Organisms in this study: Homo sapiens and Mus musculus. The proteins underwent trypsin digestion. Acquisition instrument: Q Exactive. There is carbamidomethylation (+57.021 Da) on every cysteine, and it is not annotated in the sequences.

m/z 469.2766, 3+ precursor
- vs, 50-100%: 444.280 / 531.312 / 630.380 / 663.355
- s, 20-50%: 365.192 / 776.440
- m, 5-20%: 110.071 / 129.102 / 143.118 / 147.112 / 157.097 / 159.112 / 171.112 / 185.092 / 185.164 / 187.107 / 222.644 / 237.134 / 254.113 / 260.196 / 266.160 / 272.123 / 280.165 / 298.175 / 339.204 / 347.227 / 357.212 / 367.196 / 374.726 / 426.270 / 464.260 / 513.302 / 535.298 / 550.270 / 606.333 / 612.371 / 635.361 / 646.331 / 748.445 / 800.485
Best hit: LNHVAAGLVSPSLK - almost certain, 99%
Modified residues: none
Elemental formula: C63H108N18O18
Precursor error: -0.7 ppm
Backbone bonds with an ion: 11 of 13
Measured neutral mass: 1404.808 Da
Order not shown by the fragments: L1-H3
Peak labels: 110.07 = immonium H, 129.10 = y1-H2O, 143.12 = int VA-CO, 147.11 = y1, 157.10 = int SP-CO, 159.11 = int VS-CO, 171.11 = int VA, 185.09 = int SP, 187.11 = int VS, 222.64 = y4++, 237.13 = int HV, 254.11 = int SPS-H2O, 260.20 = y2, 266.16 = y5++, 272.12 = int SPS, 280.17 = int PSL-H2O, 298.18 = int PSL, 347.23 = y3, 357.21 = int GLVS, 365.19 = b3, 426.27 = y4-H2O, 444.28 = y4, 464.26 = b4, 513.30 = y5-H2O, 531.31 = y5, 535.30 = b5, 606.33 = b6, 612.37 = y6-H2O, 630.38 = y6, 635.36 = a7, 646.33 = b7-NH3, 663.36 = b7, 748.45 = a8, 776.44 = b8, 800.49 = y8